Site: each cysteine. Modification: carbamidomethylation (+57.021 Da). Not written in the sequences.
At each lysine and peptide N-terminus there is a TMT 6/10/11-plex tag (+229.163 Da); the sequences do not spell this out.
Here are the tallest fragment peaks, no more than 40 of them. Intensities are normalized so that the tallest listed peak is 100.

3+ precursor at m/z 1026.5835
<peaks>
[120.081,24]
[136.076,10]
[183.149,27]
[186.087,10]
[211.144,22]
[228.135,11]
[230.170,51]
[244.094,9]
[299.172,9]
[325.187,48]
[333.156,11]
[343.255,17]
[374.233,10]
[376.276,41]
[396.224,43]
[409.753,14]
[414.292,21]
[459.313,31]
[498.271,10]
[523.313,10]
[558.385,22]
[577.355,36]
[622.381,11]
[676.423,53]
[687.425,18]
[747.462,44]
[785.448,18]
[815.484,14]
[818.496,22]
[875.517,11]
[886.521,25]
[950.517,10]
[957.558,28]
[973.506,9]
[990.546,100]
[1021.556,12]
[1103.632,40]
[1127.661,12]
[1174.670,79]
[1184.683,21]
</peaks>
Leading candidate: LAYVAAGDLAPINAFIGGLAAQEVM(ox)K
P(correct): 99%
Mods: oxidation on M25
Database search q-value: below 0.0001
From protein: Ubiquitin-like modifier-activating enzyme 1 (Uba1, Q02053)
Protein positions: 386-411
Protein's organism: Mus musculus
Precursor neutral mass: 3076.729 Da
Stretches of unproven order: P11-L19, A21-E23
Fragment annotation:
y1	376.276
y2	523.313
y3	622.381
y6	950.517
y7	1021.556
b1	343.255
b2	414.292
b3	577.355
b4	676.423
b5	747.462
b6	818.496
b7	875.517
b8	990.546
b9	1103.632
b10	1174.670
y2-CH4SO	459.313
y3-CH4SO	558.385
y4-CH4SO	687.425
y5-CH4SO	815.484
y6-CH4SO	886.521
y7-CH4SO	957.558
y9-CH4SO	1127.661
y10-CH4SO	1184.683
int(PI-CO)	183.149
int(NA)	186.087
int(PI)	211.144
int(IN)	228.135
int(AGD)	244.094
int(INA)	299.172
int(PIN)	325.187
int(NAF)	333.156
int(APIN)	396.224
Imm-F	120.081
Imm-Y	136.076
cleaved tag	230.170

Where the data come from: Organism: Mus musculus. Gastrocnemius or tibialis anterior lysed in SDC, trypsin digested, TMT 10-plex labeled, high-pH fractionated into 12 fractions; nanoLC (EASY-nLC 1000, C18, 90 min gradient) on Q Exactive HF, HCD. Sample details: material: skeletal muscle. The enzyme used for digestion was trypsin. The spectra were recorded on Q Exactive HF.